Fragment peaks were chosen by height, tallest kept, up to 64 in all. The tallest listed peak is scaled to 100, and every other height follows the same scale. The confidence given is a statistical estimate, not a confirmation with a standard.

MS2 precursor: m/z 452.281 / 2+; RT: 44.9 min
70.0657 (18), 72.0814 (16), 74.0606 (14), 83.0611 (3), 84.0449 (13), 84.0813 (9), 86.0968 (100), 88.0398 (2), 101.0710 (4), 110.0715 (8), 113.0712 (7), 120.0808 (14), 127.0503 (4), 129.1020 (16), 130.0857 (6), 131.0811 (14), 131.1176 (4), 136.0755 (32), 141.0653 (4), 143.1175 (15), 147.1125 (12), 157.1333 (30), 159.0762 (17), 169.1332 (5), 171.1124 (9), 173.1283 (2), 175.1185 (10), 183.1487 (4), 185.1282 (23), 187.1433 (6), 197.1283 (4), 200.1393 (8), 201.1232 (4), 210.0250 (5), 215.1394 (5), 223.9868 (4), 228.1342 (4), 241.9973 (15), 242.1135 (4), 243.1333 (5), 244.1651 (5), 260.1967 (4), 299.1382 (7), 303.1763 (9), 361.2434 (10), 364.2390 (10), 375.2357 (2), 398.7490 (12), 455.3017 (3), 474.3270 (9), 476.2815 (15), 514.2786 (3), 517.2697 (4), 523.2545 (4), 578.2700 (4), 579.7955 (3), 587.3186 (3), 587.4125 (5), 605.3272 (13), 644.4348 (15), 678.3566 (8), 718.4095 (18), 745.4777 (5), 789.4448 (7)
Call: ASTGLITLK
Chance of being right: 0.99
Cleavages seen: 7 of 8 | From protein: NSFL1 cofactor p47 (100116785, A0A7M7G2F7) | Neutral mass: 902.547 Da | Residues whose order the peaks leave open: A1-S2
Peaks accounted for:
| m/z | ion |
|---|---|
| 147.1125 | y(1) |
| 260.1967 | y(2) |
| 361.2434 | y(3) |
| 474.3270 | y(4) |
| 587.4125 | y(5) |
| 644.4348 | y(6) |
| 745.4777 | y(7) |
| 159.0762 | b(2) |
| 129.1020 | y(1)-H2O |
| 130.0857 | y(1)-NH3 |
| 364.2390 | y(7)-H2O^2 |
| 141.0653 | b(2)-H2O |
| 242.1135 | b(3)-H2O |
| 299.1382 | b(4)-H2O |
| 131.0811 | a(2) |
| 74.0606 | Imm-T |
| 84.0813 | Imm-K-NH3 |
| 86.0968 | Imm-L/I |
Likely co-fragmented peptide: IALETSLR (2+), giving y(1) 175.1185, b(2) 185.1282, y(3) 375.2357, y(4) 476.2815, y(5) 605.3272, y(6) 718.4095, y(7) 789.4448

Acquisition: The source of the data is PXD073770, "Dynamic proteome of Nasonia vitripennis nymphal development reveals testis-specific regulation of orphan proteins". The sample material stems from Nasonia vitripennis. The protease used was trypsin. Note that the instrument was Q Exactive HF.